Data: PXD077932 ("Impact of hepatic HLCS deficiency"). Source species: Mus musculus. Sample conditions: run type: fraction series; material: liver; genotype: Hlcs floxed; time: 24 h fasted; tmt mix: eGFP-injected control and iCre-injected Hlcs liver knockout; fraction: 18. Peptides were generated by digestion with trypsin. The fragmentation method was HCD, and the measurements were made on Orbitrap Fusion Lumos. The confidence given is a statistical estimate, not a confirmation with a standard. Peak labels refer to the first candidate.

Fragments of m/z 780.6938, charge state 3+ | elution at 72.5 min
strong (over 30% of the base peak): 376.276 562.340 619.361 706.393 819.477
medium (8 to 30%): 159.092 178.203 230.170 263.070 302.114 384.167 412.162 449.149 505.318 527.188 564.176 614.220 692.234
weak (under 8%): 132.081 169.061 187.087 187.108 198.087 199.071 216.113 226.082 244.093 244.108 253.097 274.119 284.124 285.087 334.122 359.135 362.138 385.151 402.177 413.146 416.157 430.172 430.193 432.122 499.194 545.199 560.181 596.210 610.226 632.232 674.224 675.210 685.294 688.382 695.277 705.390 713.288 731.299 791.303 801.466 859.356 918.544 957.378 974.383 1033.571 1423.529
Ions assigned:
  376.276 y1
  505.318 y2
  562.340 y3
  619.361 y4
  706.393 y5
  819.477 y6
  918.544 y7
  1033.571 y8
  244.093 b3
  430.172 b4
  545.199 b5
  632.232 b6
  731.299 b7
  859.356 b8
  974.383 b9
  688.382 y5-H2O
  801.466 y6-H2O
  169.061 b2-H2O
  226.082 b3-H2O
  412.162 b4-H2O
  527.188 b5-H2O
  614.220 b6-H2O
  713.288 b7-H2O
  402.177 a4
  187.108 internal SV
  216.113 internal GW-CO
  244.108 internal GW
  263.070 internal M(+15.99)D
  274.119 internal WD-CO
  302.114 internal WD
  334.122 internal WM(+15.99)
  359.135 internal GWD
  362.138 internal M(+15.99)DV
  416.157 internal GGWD
  430.193 internal DSVQ
  449.149 internal DWM(+15.99)
  564.176 internal DWM(+15.99)D
  159.092 Imm-W
  230.170 whole tag
Best candidate: EGGWDSVQDWM(+15.99)DVLSGGEK(+229.16) 0.95
Modifications: oxidation on M11 and a TMT 6/10/11-plex tag on K19 | Precursor mass error: +0.7 ppm | Backbone bonds with an ion: 15 of 18 | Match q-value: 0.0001 | Source protein: ATP-binding cassette sub-family D member 3 (Abcd3, P55096) | Measured neutral mass: 2339.060 Da | Order not fixed by the main ion series: E1-G3, W10-M11